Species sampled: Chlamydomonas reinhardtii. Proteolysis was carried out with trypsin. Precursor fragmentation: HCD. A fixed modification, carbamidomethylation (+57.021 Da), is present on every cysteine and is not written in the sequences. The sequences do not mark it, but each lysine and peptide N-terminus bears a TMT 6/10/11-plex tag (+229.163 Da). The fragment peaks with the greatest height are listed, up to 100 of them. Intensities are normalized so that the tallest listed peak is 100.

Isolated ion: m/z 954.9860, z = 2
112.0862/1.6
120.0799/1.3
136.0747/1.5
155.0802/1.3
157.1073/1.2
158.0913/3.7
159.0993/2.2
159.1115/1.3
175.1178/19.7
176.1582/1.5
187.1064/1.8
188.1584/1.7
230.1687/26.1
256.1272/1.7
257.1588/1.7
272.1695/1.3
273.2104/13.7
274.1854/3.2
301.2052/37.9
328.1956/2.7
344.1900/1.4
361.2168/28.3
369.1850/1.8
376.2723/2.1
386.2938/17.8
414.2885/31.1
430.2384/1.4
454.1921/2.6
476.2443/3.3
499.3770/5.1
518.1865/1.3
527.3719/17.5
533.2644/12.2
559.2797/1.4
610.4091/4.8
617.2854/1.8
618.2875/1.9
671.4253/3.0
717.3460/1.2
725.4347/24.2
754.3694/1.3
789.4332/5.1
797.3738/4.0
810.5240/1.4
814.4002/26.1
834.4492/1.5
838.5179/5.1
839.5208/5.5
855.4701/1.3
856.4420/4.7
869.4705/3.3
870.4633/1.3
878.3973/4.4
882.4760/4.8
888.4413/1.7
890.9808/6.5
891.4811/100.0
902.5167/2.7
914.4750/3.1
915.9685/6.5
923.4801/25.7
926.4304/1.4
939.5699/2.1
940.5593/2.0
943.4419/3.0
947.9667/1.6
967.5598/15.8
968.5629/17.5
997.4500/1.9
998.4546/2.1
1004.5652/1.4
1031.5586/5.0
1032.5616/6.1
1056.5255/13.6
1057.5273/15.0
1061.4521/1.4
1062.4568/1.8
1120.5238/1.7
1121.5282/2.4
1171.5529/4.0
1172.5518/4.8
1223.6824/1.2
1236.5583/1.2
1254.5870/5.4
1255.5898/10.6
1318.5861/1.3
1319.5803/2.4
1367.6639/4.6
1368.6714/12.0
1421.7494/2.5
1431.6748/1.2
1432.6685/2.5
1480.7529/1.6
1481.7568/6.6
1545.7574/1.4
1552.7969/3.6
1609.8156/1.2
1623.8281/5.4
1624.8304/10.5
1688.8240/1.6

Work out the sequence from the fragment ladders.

In neutral form, the 2+ precursor at m/z 954.9860 has a mass of 1907.957 Da.

y ladder (C-terminus first), start = water + proton (19.018):
y1 175.1178: +156.1000 = R
y2 274.1854: +99.0676 = V
y3 361.2168: +87.0314 = S
y4 476.2443: +115.0275 = D
y? 878.3973: +402.1530 = an unresolved gap
y? 1120.5238: +242.1265 = a gap (could be E + L/I, in either order)
The whole peptide (MH+) lies 788.44 above the last y ion, matching an unresolved gap

We read the b series from the N-terminus, starting from a proton (1.007):
b1 301.2052: +300.1979 = A with the terminal +229.16
b2 414.2885: +113.0833 = L/I
b3 527.3719: +113.0834 = L/I
b5 789.4332: +262.0613 = a gap (could be D + M(+15.99), or M + M, in either order)
b6 902.5167: +113.0835 = L/I
b7 1031.5586: +129.0419 = E

That gives ALL[262.0613 Da]LE[402.1530 Da]DSVR; these steps do not settle the rest. L = Leu or Ile.

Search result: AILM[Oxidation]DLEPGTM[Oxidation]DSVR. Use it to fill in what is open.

262.0613 = M[Oxidation]D (calculated 262.062)
402.1530 = PGTM[Oxidation] (calculated 402.157)
The whole peptide comes to 1907.954 Da, against 1907.957 measured.

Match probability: 98%
Identified fragments:
immonium R-NH3 112.09
y1-H2O 157.11
y1-NH3 158.09
y1 175.12
tag ion 230.17
int. PGT 256.13
y2-NH3 257.16
a1 273.21
y2 274.19
b1 301.21
y3-NH3 344.19
y3 361.22
a2 386.29
b2 414.29
y4 476.24
a3 499.38
int. PGTM[Oxidation]D 518.19
b3 527.37
y5-CH4SO 559.28
b4-CH4SO 610.41
y7-CH4SO 717.35
b5-CH4SO 725.43
b5 789.43
y8-CH4SO 814.40
b6-CH4SO 838.52
y8 878.40
b6 902.52
y9-CH4SO 943.44
b7-CH4SO 967.56
b7-CH4SO iso1 968.56
b7 1031.56
b7 iso1 1032.56
y10-CH4SO 1056.53
y10-CH4SO iso1 1057.53
y10 1120.52
y11-CH4SO 1171.55
y11-CH4SO iso1 1172.55
y12-CH4SO 1318.59
y13-CH4SO 1431.67